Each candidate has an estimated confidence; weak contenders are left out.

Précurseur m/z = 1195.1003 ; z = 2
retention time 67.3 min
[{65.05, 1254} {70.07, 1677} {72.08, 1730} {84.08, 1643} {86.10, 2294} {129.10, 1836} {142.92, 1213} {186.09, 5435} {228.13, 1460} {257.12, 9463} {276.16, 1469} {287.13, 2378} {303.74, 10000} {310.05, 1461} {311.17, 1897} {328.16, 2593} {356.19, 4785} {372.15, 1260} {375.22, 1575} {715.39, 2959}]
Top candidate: ANAVANTMGQIQTMVQENLVEK
Conf.: 60%
Precursor neutral mass: 2388.186 Da
Assigned peaks: 72.08 (immonium V) | 84.08 (immonium K-NH3) | 86.10 (immonium L/I) | 129.10 (y1-H2O) | 186.09 (b2) | 228.13 (int VQ) | 257.12 (b3) | 276.16 (y2) | 287.13 (int ANT) | 356.19 (b4) | 372.15 (int QEN) | 375.22 (y3)

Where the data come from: Sample from Fructobacillus tropaeoli. Experimental condition: strain: CRL 2034; material: cell-free extract; medium: MRSf; time: 24 h growth; extract: size-exclusion chromatography selenium peak fraction, trypsin digest. Digestion protease: trypsin. Tandem mass spectra were obtained on Q Exactive HF by means of HCD fragmentation.